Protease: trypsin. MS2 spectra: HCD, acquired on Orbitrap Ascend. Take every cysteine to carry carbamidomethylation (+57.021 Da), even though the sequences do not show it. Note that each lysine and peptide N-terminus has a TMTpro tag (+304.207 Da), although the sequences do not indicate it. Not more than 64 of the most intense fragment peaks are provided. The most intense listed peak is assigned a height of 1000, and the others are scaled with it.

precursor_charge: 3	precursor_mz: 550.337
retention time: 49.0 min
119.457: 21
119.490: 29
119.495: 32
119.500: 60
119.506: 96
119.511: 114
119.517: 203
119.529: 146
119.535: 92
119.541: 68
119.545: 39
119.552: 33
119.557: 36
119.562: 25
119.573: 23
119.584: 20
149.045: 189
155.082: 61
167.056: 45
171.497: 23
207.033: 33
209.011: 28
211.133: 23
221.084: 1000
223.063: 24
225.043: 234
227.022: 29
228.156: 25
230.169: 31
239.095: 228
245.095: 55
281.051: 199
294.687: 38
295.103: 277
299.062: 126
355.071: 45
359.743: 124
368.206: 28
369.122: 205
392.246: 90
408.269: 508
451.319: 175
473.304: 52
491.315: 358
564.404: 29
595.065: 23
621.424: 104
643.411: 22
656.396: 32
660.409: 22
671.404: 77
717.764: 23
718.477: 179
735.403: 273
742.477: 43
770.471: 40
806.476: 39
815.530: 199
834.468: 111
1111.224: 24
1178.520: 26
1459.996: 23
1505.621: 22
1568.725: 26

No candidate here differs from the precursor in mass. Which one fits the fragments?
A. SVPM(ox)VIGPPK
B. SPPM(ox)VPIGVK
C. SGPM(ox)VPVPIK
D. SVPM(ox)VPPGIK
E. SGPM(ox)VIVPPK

(D)
Count the b and y ions that match: 7 for A, 2 for B, 3 for C, 11 for D and 2 for E.

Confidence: near certain
Peak identities: 408.269 -> y5²⁺, 491.315 -> b2, 735.403 -> b4, 815.530 -> y5, 718.477 -> y4, 451.319 -> y1, 359.743 -> y4²⁺, 834.468 -> b5, 621.424 -> y3, 392.246 -> b1, 671.404 -> b4-CH4SO, 473.304 -> b2-H2O, 770.471 -> b5-CH4SO, 806.476 -> a5, 564.404 -> y2